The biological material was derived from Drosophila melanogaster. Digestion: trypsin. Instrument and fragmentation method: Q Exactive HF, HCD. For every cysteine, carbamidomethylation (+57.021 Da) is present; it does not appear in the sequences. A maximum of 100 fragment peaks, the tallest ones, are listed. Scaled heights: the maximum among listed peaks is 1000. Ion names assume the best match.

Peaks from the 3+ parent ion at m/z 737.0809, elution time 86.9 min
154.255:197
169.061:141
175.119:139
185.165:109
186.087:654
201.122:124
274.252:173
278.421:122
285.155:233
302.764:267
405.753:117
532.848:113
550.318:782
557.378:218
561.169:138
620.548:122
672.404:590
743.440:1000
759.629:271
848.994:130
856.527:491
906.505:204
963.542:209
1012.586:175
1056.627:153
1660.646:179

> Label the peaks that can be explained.
b2-NH3 (169.061), y1 (175.119), b2 (186.087), SL internal (201.122), b3 (285.155), y5 (557.378), y6 (672.404), y7 (743.440), y15++ (848.994), y8 (856.527), y16++ (906.505), y18++ (1012.586), y10 (1056.627)

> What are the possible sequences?
1. GQVIDQRQVESLIADVLLGR [99%]